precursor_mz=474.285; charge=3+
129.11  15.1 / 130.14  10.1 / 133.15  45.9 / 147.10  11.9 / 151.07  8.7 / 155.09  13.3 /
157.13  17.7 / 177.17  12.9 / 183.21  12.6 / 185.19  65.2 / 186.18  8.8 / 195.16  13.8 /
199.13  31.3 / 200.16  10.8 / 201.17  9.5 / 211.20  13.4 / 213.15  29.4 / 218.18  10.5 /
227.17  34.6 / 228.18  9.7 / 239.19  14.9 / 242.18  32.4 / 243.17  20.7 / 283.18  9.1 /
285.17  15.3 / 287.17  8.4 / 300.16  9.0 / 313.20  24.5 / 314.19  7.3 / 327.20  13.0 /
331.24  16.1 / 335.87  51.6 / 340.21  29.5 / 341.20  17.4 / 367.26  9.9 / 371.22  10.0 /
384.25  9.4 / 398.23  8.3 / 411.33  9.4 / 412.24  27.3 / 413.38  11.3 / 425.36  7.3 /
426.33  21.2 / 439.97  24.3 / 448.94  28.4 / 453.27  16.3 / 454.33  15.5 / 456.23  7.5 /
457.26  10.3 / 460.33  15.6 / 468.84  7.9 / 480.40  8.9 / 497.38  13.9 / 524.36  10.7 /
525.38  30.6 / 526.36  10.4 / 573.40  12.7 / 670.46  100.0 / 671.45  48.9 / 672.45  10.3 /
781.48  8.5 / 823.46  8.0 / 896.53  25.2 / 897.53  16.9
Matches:
1. LVLAGAPEPLEIAK (prob. 99%)
Calculated mass: 1419.8337 Da | Matched intensity: 51% | Bonds covered: 9 of 13 | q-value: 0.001 | Stretches of unproven order: L1-V2, L3-A4, G5-A6, P7-E8
Peaks accounted for: 129.11 -> y1-H2O+; 147.10 -> y1+; 185.19 -> a2+; 195.16 -> b2-H2O+; 199.13 -> b4++; 213.15 -> b2+; 218.18 -> y2+; 287.17 -> y5++; 313.20 -> y3-H2O+; 331.24 -> y3+; 335.87 -> y6++; 367.26 -> b8-H2O++; 426.33 -> a5+; 448.94 -> y8++; 460.33 -> y4+; 497.38 -> a6+; 525.38 -> b6+; 526.36 -> b6+ M+1; 573.40 -> y5+; 670.46 -> y6+; 671.45 -> y6+ M+1; 896.53 -> y8+; 897.53 -> y8+ M+1

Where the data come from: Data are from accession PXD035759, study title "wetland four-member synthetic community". Conditions of this sample: organism: Ruminiclostridium cellulolyticum + Desulfovibrio vulgaris + Methanospirillum hungatei + Methanosaeta concilii; strain: H10 + Hildenborough + JF-1 + GP6; material: cells (quad-culture cell pellet); medium: modified VM medium with 10 g/L cellulose. Proteolytic enzyme: trypsin. Spectra were recorded on LTQ Orbitrap Elite using HCD fragmentation. Fragments were measured at unit resolution, so match them within 0.5 m/z.